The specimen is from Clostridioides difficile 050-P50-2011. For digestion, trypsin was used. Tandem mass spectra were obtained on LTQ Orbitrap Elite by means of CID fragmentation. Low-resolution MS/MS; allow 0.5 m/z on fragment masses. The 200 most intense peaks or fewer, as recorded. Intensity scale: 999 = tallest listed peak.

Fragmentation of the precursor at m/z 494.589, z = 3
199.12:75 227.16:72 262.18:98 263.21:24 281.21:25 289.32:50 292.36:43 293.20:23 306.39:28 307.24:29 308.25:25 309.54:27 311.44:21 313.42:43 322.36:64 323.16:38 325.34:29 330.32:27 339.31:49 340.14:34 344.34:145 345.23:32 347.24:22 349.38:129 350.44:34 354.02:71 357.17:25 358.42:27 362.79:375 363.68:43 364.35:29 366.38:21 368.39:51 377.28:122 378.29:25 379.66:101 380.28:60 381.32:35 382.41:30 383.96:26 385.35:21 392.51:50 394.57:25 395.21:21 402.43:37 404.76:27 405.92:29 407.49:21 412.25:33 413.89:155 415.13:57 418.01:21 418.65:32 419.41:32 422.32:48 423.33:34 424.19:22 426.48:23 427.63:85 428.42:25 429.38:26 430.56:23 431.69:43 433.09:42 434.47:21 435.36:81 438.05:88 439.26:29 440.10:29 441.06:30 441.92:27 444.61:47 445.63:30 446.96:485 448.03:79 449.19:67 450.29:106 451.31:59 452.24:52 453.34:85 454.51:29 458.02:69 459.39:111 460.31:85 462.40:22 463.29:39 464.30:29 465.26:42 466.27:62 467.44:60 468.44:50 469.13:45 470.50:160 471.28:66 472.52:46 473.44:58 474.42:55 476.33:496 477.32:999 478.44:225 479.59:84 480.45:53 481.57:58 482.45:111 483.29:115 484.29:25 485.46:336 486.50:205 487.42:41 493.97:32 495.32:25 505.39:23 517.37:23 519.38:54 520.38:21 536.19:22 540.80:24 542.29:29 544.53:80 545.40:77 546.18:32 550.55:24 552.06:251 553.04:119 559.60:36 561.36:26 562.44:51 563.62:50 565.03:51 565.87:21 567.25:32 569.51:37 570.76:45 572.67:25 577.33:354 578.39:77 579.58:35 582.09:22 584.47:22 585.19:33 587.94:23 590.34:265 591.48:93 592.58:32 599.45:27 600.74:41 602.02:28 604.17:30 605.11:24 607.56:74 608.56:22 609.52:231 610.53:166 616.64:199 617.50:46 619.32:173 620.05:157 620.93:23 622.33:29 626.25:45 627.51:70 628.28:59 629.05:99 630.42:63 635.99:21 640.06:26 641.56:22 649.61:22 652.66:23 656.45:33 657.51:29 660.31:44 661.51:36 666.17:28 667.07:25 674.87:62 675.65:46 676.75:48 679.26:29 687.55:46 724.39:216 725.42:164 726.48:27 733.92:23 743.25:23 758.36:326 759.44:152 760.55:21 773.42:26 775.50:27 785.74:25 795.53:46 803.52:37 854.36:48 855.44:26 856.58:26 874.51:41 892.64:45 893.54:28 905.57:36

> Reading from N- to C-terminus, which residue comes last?
K, lysine.

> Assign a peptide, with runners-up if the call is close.
IIEYAPAFSLDDK [confident]

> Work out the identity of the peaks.
227.16: b2, 262.18: y2, 344.34: b6^2+, 362.79: y6^2+, 377.28: y3, 378.29: y3 M+1, 379.66: b7^2+, 446.96: y8^2+, 453.34: b8^2+, 482.45: y9^2+, 544.53: b10-H2O^2+, 577.33: y5, 578.39: y5 M+1, 590.34: b5, 591.48: b5 M+1, 619.32: y11-H2O^2+, 724.39: y6, 758.36: b7, 759.44: b7 M+1

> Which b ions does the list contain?
b2, b5, b6, b7 and b8.